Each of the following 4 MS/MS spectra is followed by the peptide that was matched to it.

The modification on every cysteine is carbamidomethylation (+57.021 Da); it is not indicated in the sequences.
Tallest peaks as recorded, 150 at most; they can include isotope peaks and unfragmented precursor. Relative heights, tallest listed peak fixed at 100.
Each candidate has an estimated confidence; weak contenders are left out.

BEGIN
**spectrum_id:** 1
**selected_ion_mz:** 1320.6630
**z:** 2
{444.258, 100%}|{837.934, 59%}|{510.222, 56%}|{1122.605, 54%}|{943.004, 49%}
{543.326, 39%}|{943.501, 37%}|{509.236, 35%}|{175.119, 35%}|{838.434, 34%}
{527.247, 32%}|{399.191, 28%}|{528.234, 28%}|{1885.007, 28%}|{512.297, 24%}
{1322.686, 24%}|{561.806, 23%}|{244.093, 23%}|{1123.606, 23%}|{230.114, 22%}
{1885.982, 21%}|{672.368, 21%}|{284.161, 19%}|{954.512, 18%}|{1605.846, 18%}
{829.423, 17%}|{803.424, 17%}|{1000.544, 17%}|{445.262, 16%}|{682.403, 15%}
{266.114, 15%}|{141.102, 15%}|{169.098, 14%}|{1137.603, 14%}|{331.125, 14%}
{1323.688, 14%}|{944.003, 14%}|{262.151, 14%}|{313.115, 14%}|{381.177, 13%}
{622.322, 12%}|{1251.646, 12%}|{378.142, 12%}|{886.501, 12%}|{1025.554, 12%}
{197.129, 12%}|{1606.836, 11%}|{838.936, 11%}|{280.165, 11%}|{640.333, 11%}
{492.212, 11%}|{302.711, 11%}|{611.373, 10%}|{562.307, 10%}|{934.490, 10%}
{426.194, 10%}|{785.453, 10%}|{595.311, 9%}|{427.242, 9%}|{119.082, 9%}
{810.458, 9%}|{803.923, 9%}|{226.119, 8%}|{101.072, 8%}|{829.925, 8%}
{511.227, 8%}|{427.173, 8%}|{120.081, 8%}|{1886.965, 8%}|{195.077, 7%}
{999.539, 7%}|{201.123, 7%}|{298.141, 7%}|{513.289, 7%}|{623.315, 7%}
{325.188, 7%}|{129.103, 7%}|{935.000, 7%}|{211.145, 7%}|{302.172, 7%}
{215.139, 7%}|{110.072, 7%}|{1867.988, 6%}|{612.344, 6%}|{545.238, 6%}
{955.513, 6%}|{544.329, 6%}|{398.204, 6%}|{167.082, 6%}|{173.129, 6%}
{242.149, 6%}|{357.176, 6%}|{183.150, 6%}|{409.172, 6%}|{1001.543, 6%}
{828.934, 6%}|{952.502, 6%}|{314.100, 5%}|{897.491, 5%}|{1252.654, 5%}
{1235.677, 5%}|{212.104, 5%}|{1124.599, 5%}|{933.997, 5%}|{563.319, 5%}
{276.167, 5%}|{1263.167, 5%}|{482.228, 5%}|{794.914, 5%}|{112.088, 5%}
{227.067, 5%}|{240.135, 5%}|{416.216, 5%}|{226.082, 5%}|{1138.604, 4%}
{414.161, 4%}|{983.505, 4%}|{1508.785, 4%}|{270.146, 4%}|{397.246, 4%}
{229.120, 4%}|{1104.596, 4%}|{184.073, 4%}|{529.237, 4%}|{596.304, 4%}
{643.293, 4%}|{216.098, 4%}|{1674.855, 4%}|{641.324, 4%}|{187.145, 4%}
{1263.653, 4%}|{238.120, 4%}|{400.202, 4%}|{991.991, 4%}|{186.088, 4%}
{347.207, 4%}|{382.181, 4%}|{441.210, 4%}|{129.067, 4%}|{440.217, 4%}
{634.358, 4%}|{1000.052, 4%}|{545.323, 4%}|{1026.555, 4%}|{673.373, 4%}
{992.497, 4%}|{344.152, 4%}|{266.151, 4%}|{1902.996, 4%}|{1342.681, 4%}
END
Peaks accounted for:
  175.119 y1 +R
  276.167 y2 +T
  347.207 y3 +A
  444.258 y4 +P
  543.326 y5 +V
  672.368 y6 +E
  785.453 y7 +I
  886.501 y8 +T
  1000.544 y9 +N
  1137.603 y10 +H
  1251.646 y11 +N
  1322.686 y12 +A
  1508.785 y14 +SV
  1605.846 y15 +P
  803.424 y15++
  991.991 y18++ +PLS[+79.9663]
  244.093 b2 +QD
  331.125 b3 +S
  794.914 y15-NH3++
  1674.855 y16-H3PO4
  837.934 y16-H3PO4++
  1885.007 y18-H3PO4
  943.004 y18-H3PO4++
  999.539 y19-H3PO4++
  226.082 b2-H2O
  227.067 b2-NH3
  313.115 b3-H2O
  314.100 b3-NH3
  527.247 b5-H2O
  528.234 b5-NH3
  640.333 b6-H2O
  101.072 a1
  216.098 a2
  141.102 internal PA-CO
  169.098 internal PA
  173.129 internal SL-CO
  183.150 internal IP-CO
  186.088 internal AN
  187.145 internal LT-CO
  197.129 internal VP
  201.123 internal SL
  211.145 internal IP
  215.139 internal LT
  229.120 internal EV
  266.151 internal PSV-H2O
  270.146 internal PAT
  284.161 internal PSV
  302.172 internal SLT
  378.142 internal PLS[+79.9663]
  110.072 imm. H
  112.088 imm. R-NH3
  445.262 y4 isotope
  529.237 b5-NH3 isotope
  544.329 y5 isotope
  673.373 y6 isotope
  803.923 y15++ isotope
  838.434 y16-H3PO4++ isotope
  838.936 y16-H3PO4++ 2nd isotope
  943.501 y18-H3PO4++ isotope
  944.003 y18-H3PO4++ 2nd isotope
  992.497 y18++ isotope
  1001.543 y9 isotope
  1138.604 y10 isotope
  1252.654 y11 isotope
  1323.688 y12 isotope
  1606.836 y15 isotope
Putative peptide: QDSLTIPLS[+79.9663]PSVANHNTIEVPATR
Probability: 90%
Intensity explained: 54% | Protein: HAD-superfamily hydrolase (cut-1, V5IM63) | Position in protein: 62-85

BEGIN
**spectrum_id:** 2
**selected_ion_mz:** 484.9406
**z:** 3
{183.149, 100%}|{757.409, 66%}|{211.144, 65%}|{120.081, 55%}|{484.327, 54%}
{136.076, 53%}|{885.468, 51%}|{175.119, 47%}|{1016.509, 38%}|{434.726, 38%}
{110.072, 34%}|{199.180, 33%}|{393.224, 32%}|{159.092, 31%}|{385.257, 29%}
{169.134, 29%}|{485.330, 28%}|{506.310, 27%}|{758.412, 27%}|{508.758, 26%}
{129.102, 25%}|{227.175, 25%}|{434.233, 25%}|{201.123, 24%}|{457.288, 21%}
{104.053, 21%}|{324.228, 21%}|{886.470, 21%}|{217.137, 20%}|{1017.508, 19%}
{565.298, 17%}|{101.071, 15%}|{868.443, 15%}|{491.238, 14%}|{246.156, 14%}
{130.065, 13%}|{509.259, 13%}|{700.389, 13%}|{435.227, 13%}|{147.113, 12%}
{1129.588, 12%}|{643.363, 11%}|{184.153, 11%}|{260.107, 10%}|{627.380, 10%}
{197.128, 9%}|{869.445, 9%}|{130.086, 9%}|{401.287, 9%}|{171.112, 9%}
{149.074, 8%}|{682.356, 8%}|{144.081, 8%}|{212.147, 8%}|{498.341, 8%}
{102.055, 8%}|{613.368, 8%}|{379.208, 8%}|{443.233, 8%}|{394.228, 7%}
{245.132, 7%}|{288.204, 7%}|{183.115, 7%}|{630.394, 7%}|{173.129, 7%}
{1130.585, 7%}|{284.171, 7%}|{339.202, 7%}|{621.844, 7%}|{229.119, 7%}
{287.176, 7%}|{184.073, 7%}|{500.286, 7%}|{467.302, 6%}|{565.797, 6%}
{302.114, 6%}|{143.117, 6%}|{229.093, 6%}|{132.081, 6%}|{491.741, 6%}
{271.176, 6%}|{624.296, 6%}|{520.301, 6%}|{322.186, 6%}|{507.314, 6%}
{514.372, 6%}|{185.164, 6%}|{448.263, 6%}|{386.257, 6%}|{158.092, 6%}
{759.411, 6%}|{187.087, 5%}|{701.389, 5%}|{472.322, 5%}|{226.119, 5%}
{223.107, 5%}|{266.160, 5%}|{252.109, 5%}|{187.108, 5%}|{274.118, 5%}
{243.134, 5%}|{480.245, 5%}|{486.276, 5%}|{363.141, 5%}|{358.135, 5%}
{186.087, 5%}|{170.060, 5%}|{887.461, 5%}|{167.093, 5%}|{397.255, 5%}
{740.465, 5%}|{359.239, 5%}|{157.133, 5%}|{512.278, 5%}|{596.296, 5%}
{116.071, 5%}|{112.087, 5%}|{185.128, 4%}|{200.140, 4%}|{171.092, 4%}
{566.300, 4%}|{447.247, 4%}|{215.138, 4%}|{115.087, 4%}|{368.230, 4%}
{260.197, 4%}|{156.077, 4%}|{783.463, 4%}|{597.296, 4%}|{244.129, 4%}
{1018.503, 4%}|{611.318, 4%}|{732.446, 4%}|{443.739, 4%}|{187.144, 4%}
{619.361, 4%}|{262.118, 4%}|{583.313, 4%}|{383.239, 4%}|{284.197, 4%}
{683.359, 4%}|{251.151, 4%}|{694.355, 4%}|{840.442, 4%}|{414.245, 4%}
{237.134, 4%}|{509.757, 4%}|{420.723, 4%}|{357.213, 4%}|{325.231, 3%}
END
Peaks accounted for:
  175.119 y1 +R
  246.156 y2 +A
  393.224 y3 +F
  506.310 y4 +I
  643.363 y5 +H
  322.186 y5++
  700.389 y6 +G
  757.409 y7 +G
  379.208 y7++
  885.468 y8 +Q
  443.233 y8++
  1016.509 y9 +M
  508.758 y9++
  1129.588 y10 +L
  565.298 y10++
  621.844 y11++ +L
  447.247 y12+++ +P
  211.144 b2 +IP
  324.228 b3 +L
  158.092 y1-NH3
  868.443 y8-NH3
  434.726 y8-NH3++
  183.149 a2
  186.087 internal QG
  199.180 internal LL-CO
  217.137 internal LM-CO
  227.175 internal LL
  245.132 internal LM
  251.151 internal HI
  252.109 internal GGH
  260.107 internal MQ
  486.276 internal LLMQ
  101.071 imm. Q
  104.053 imm. M
  110.072 imm. H
  112.087 imm. R-NH3
  120.081 imm. F
  184.153 a2 isotope
  212.147 b2 isotope
  325.231 b3 isotope
  394.228 y3 isotope
  435.227 y8-NH3++ isotope
  443.739 y8++ isotope
  507.314 y4 isotope
  509.259 y9++ isotope
  509.757 y9++ 2nd isotope
  565.797 y10++ isotope
  566.300 y10++ 2nd isotope
  701.389 y6 isotope
  758.412 y7 isotope
  759.411 y7 2nd isotope
  869.445 y8-NH3 isotope
  886.470 y8 isotope
  1017.508 y9 isotope
  1018.503 y9 2nd isotope
  1130.585 y10 isotope
Putative peptide: IPLLMQGGHIFAR
Probability: 99%
Intensity explained: 57% | Protein: alpha-glucosidase (gh31-2, Q1K7D3) | Position in protein: 831-843

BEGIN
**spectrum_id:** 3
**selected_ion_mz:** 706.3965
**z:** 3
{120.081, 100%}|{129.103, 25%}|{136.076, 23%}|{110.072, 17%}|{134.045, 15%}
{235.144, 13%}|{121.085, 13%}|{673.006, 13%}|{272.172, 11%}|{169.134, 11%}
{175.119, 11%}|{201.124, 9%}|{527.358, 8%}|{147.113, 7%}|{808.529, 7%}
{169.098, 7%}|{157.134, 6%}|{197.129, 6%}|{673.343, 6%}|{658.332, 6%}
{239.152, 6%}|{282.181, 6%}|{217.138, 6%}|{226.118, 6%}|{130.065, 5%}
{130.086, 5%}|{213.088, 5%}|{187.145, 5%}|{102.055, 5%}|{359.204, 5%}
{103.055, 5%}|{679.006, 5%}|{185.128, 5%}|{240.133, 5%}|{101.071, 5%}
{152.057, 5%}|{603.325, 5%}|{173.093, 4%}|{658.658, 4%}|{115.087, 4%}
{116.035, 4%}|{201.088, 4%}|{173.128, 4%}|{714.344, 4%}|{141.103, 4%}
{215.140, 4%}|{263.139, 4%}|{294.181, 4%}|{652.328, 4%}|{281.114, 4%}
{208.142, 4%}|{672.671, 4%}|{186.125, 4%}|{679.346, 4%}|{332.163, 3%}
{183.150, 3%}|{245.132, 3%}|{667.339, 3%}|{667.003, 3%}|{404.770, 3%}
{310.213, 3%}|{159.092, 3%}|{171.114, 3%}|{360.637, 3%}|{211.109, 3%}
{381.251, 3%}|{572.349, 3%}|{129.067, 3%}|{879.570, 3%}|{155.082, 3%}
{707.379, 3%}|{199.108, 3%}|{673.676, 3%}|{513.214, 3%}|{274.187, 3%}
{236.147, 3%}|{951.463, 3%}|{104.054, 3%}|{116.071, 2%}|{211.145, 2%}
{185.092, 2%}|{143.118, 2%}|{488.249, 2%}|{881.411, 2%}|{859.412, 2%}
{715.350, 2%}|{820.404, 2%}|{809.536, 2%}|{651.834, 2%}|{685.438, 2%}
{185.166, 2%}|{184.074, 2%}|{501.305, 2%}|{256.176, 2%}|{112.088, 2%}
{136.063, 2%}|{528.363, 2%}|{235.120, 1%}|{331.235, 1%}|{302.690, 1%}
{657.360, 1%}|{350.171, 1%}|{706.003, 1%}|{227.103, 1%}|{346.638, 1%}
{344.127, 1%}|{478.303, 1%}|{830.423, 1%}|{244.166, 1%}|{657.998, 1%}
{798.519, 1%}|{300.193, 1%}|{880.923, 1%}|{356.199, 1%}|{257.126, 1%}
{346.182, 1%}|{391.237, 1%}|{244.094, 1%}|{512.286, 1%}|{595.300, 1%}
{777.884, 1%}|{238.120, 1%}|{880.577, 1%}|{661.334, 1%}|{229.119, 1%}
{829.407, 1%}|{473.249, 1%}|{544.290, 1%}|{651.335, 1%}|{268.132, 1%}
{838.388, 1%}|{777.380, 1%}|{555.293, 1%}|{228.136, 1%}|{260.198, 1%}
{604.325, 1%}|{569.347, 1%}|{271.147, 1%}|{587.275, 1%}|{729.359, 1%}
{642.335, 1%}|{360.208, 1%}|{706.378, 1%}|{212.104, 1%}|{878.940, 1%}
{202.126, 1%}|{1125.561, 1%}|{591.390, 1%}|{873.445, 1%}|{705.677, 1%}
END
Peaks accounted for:
  147.113 y1 +K
  331.235 y3 +LA
  527.358 y5 +PV
  808.529 y8 +PAL
  404.770 y8++
  879.570 y9 +A
  186.125 b2 +GK
  512.286 b5 +TPQ
  129.103 y1-H2O
  130.086 y1-NH3
  201.124 y2-NH3
  169.098 b2-NH3
  101.071 imm. Q
  159.092 imm. W
  202.126 y2-NH3 isotope
  528.363 y5 isotope
  809.536 y8 isotope
  880.577 y9 isotope
Putative peptide: GKTPQPDWNTIAPALPVLAK
Probability: 90%
Intensity explained: 15% | Protein: Importin subunit alpha (NCU01249, Q1K6K3) | Position in protein: 239-258

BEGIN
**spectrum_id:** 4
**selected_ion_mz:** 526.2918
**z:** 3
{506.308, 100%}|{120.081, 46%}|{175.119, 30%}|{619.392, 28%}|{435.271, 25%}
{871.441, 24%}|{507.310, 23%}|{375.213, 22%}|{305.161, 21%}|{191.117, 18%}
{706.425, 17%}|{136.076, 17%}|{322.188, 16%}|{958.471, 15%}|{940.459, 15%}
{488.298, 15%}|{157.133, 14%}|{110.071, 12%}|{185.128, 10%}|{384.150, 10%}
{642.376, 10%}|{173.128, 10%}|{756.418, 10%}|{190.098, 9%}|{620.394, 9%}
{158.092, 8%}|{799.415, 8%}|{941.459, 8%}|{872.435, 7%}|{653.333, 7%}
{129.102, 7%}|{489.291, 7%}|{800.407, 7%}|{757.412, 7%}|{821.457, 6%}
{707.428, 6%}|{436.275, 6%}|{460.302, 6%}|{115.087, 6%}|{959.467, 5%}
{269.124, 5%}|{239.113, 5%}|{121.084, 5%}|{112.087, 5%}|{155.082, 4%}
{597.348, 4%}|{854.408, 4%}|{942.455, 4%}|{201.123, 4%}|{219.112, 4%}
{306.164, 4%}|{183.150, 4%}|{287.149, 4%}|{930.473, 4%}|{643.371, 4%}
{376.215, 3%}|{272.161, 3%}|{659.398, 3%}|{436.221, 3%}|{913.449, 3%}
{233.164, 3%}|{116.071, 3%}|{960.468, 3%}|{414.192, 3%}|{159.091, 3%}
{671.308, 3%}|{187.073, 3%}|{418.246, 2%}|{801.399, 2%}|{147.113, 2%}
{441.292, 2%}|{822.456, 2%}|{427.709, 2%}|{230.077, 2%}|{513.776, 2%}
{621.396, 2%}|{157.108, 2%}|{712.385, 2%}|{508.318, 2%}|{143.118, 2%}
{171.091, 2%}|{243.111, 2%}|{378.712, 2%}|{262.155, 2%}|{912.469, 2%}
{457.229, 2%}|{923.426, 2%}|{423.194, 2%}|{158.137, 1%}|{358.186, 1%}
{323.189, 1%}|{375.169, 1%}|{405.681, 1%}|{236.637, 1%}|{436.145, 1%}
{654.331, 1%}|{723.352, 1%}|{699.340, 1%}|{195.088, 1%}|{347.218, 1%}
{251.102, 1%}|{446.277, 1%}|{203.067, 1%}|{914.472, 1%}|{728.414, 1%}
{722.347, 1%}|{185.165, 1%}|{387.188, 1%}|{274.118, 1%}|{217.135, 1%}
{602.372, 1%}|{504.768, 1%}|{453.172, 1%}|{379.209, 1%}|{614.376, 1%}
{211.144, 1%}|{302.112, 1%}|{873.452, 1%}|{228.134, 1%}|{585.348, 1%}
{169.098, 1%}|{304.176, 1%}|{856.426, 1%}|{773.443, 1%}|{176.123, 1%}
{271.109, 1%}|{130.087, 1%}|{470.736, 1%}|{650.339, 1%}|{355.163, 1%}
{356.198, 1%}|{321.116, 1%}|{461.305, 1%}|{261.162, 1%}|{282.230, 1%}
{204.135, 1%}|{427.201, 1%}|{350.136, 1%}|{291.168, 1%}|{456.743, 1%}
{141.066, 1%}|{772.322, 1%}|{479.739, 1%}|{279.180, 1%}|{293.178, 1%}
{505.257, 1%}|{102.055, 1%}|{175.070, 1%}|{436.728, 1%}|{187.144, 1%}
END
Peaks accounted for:
  175.119 y1 +R
  322.188 y2 +F
  435.271 y3 +I
  506.308 y4 +A
  619.392 y5 +I
  706.425 y6 +S
  821.457 y7 +D
  219.112 b2 +AF
  375.213 b3 +R
  488.298 b4 +L
  585.348 b5 +P
  293.178 b5++
  642.376 b6 +G
  756.418 b7 +N
  378.712 b7++
  871.441 b8 +D
  436.221 b8++
  958.471 b9 +S
  479.739 b9++
  157.108 y1-H2O
  158.092 y1-NH3
  304.176 y2-H2O
  305.161 y2-NH3
  418.246 y3-NH3
  602.372 y5-NH3
  358.186 b3-NH3
  854.408 b8-NH3
  427.709 b8-NH3++
  940.459 b9-H2O
  470.736 b9-H2O++
  191.117 a2
  347.218 a3
  460.302 a4
  614.376 a6
  930.473 a9
  155.082 internal PG
  157.133 internal IA-CO
  173.128 internal SI-CO
  175.070 internal DS-CO
  183.150 internal LP-CO
  185.128 internal IA
  201.123 internal SI
  203.067 internal DS
  211.144 internal LP
  230.077 internal ND
  233.164 internal IF-CO
  261.162 internal IF
  269.124 internal PGN
  272.161 internal SIA
  384.150 internal PGND
  387.188 internal DSIA
  112.087 imm. R-NH3
  120.081 imm. F
  121.084 imm. F isotope
  158.137 internal IA-CO isotope
  176.123 y1 isotope
  306.164 y2-NH3 isotope
  323.189 y2 isotope
  376.215 b3 isotope
  436.275 y3 isotope
  461.305 a4 isotope
  507.310 y4 isotope
  508.318 y4 2nd isotope
  620.394 y5 isotope
  621.396 y5 2nd isotope
  707.428 y6 isotope
  822.456 y7 isotope
  941.459 b9-H2O isotope
  942.455 b9-H2O 2nd isotope
  959.467 b9 isotope
  960.468 b9 2nd isotope
Putative peptide: AFRLPGNDSIAIFR
Probability: 99%
Intensity explained: 76% | Protein: Branched-chain-amino-acid aminotransferase (NCU00792, Q7SFT9) | Position in protein: 71-84

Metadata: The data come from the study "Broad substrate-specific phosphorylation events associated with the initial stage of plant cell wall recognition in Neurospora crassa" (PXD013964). Organism(s): Neurospora crassa. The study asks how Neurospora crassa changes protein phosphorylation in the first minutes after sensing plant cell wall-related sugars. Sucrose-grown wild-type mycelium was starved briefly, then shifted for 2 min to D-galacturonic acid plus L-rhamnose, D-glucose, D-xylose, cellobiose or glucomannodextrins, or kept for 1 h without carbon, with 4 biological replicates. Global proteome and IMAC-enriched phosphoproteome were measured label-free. Digestion protease: trypsin. Instrument for these spectra: Q Exactive.